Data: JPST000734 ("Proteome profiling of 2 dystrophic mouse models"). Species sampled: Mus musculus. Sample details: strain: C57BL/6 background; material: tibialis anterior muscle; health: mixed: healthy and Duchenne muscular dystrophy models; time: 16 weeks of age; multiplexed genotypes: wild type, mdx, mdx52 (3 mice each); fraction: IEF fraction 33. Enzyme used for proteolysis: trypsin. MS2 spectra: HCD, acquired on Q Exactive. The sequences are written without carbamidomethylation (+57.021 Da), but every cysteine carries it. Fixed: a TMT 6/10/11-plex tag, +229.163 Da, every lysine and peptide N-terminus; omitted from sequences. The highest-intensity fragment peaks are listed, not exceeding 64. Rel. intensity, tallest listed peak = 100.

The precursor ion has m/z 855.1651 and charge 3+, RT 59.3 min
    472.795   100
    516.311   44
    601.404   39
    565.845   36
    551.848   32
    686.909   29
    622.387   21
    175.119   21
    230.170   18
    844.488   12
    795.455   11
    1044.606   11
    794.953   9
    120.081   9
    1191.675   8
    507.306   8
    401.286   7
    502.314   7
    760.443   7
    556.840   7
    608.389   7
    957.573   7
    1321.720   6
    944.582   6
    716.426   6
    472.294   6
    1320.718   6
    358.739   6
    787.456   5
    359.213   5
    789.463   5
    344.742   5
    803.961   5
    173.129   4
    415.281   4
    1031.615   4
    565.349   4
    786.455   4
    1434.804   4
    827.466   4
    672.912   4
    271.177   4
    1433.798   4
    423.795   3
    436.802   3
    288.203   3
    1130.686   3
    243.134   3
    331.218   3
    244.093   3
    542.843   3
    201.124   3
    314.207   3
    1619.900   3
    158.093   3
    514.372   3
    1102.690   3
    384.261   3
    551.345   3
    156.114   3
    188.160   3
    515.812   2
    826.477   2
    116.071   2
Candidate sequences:
  EKLDSVIEFSIQDSLLIR 99%
PTMs: only the fixed ones | Chemical formula: C110[13C]8H197N25[15N]2O35 | Explained intensity: 84% | Source protein: Adenylate kinase 2, mitochondrial (Ak2, Q9WTP6) | Organism: Mus musculus | Neutral mass: 2562.473 Da | Order not fixed by the main ion series: none
Peak identities: 120.081 -> F immonium; 158.093 -> y1-NH3; 173.129 -> int. SI-CO; 175.119 -> y1; 201.124 -> int. SI; 230.170 -> whole tag; 243.134 -> int. IE; 244.093 -> int. QD; 271.177 -> y2-NH3; 288.203 -> y2; 314.207 -> int. SLL; 331.218 -> a1; 358.739 -> b2 2+; 359.213 -> b1; 384.261 -> y3-NH3; 401.286 -> y3; 415.281 -> b3 2+; 472.795 -> b4 2+; 507.306 -> b5-H2O 2+; 514.372 -> y4; 516.311 -> b5 2+; 556.840 -> b6-H2O 2+; 565.845 -> b6 2+; 601.404 -> y5; 622.387 -> b7 2+; 686.909 -> b8 2+; 716.426 -> y6; 760.443 -> b9 2+; 794.953 -> b10-H2O 2+; 795.455 -> b10-H2O 2+ M+1; 803.961 -> b10 2+; 826.477 -> y7-H2O; 827.466 -> y7-NH3; 844.488 -> y7; 944.582 -> b4; 957.573 -> y8; 1031.615 -> b5; 1044.606 -> y9; 1102.690 -> a6; 1130.686 -> b6; 1191.675 -> y10; 1320.718 -> y11; 1321.720 -> y11 M+1; 1433.798 -> y12; 1434.804 -> y12 M+1; 1619.900 -> y14